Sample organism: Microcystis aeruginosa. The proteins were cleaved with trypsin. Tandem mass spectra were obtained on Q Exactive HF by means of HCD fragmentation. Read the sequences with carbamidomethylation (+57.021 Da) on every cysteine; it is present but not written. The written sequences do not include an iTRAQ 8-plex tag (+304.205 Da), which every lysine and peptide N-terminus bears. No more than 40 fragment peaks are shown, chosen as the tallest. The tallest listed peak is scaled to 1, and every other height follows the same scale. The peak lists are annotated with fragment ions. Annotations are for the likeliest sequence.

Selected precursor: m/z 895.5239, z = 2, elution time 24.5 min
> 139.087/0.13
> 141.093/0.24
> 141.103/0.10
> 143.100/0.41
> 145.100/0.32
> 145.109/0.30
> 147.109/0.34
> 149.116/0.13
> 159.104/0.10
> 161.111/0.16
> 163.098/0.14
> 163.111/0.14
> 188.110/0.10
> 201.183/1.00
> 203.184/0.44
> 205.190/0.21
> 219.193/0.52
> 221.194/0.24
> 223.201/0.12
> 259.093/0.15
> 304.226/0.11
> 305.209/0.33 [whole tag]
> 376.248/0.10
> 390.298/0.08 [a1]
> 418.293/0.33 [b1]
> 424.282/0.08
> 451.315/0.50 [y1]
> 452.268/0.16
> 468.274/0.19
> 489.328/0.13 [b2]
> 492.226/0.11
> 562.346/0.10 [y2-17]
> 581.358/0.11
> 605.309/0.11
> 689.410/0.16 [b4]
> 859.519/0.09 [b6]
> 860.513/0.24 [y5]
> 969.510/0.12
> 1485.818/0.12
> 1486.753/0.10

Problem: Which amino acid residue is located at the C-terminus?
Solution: Lysine, written K.

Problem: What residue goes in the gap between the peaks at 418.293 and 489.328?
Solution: Observed difference: 71.035. Matching residue: alanine (A). Residue mass: 71.037.

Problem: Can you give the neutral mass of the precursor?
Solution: Take the m/z, subtract 1.00728, multiply what remains by 2, and you get 1789.033 Da.

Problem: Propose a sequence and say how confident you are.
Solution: LAAEIGAPPSQK
Est. probability: 0.90

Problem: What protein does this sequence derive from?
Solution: Beta-carotene ketolase (crtO, B0JJ20), residues 207 to 218.

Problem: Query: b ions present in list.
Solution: b1, b2, b4 and b6.